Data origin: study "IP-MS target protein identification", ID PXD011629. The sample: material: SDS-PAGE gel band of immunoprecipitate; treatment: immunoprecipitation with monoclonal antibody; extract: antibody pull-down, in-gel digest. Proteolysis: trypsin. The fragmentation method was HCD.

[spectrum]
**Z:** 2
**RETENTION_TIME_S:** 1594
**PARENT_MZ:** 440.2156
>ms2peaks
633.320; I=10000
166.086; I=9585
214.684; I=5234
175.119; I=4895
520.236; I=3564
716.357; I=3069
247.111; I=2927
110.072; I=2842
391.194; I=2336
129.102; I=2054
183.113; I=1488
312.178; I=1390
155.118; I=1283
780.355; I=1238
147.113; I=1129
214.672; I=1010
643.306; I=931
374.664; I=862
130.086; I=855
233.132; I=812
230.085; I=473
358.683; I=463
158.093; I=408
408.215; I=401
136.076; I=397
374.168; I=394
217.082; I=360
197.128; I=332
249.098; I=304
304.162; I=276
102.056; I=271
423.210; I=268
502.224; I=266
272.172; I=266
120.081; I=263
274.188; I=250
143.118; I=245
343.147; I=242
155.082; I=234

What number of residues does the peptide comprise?
Its length is 7 residues.

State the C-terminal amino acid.
Arginine, symbol R.

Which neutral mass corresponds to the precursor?
The m/z less the proton mass (1.00728), all multiplied by 2, is 878.417 Da.

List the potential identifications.
1. VM[+15.9949]LESER (very high)

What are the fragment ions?
m/z 102.056: imm E
m/z 158.093: y1-NH3+
m/z 175.119: y1+
m/z 183.113: b2-CH4SO+
m/z 217.082: int(ES)
m/z 247.111: b2+
m/z 304.162: y2+
m/z 374.168: y3-NH3+
m/z 391.194: y3+
m/z 408.215: p-CH4SO++
m/z 502.224: y4-H2O+
m/z 520.236: y4+
m/z 633.320: y5+
m/z 716.357: y6-CH4SO+
m/z 780.355: y6+

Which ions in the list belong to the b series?
b2.

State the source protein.
Transport and Golgi organization protein 1 homolog (MIA3, Q5JRA6, Homo sapiens), residues 1288 to 1294.

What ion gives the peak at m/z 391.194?
m/z 391.194 corresponds to y3+, i.e. the last 3 residues (SER), charge 1+.